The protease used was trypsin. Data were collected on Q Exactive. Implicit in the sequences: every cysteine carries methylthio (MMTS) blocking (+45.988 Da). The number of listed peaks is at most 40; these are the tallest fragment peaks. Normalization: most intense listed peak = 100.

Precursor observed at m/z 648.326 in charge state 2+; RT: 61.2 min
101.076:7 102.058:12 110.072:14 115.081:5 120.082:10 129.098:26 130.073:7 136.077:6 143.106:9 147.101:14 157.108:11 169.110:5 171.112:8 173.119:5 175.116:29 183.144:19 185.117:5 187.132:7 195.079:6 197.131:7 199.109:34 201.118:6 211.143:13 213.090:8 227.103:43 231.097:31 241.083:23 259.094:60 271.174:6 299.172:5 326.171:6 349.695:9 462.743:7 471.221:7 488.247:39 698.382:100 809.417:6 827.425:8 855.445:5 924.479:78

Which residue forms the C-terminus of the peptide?
Arginine (R).

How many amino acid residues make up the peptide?
11 residues long.

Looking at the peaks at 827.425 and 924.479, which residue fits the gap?
The separation is 97.054, consistent with proline (P) at residue mass 97.053.

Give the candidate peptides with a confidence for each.
  EELPEPLPTDR | 99%

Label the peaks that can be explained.
- y1-H2O, 157.108
- int(PT-CO), 171.112
- int(PT), 199.109
- int(LP), 211.143
- int(PE), 227.103
- a2, 231.097
- b2-H2O, 241.083
- b2, 259.094
- y6++, 349.695
- y8++, 462.743
- y4-NH3, 471.221
- y4, 488.247
- y6, 698.382
- y7-H2O, 809.417
- y7, 827.425
- y8, 924.479

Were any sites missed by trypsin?
No site was missed.

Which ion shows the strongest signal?
m/z 698.382 corresponds to y6, i.e. the last 6 residues (PLPTDR), charge 1+.

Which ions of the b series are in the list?
b2.

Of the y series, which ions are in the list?
y4, y6, y7 and y8.